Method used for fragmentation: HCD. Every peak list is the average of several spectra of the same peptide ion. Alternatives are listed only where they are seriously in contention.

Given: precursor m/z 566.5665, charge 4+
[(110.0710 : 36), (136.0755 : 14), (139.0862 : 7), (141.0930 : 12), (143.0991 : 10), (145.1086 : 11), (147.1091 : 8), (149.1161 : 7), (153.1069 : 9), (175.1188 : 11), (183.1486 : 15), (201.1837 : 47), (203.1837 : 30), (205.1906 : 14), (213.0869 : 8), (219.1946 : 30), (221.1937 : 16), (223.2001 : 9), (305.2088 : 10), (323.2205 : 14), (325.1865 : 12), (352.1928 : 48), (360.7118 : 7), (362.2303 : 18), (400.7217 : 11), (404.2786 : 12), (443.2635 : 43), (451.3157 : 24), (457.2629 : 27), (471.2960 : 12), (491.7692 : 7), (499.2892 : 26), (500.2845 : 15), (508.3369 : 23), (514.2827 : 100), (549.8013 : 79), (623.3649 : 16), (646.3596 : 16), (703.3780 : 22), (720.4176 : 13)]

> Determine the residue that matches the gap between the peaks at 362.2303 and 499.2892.
A difference of 137.0589 is observed; it matches histidine (H), residue mass 137.0589.

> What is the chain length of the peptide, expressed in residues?
It has 16 residues.

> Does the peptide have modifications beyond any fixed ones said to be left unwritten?
Yes, the peptide carries an iTRAQ 8-plex tag on the N-terminus and an iTRAQ 8-plex tag on K16.

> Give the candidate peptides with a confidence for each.
[+304.2054]-GHFGPINALAFNPDGK[+304.2054], probability 0.99

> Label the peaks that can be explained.
imm(H) 110.0710; PD internal 213.0869; intact tag 305.2088; PIN internal 325.1865; b4++ 352.1928; y4++ 360.7118; b1 362.2303; b5++ 400.7217; y1 451.3157; b6++ 457.2629; a2 471.2960; b2 499.2892; b2 isotope 500.2845; y2 508.3369; b7++ 514.2827; b8++ 549.8013; y3 623.3649; b3 646.3596; b4 703.3780; y4 720.4176

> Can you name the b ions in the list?
b1, b2, b3, b4, b5, b6, b7 and b8.

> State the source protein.
Eukaryotic translation initiation factor 3 subunit I (TIF3I1, Q38884), residues 288 to 303.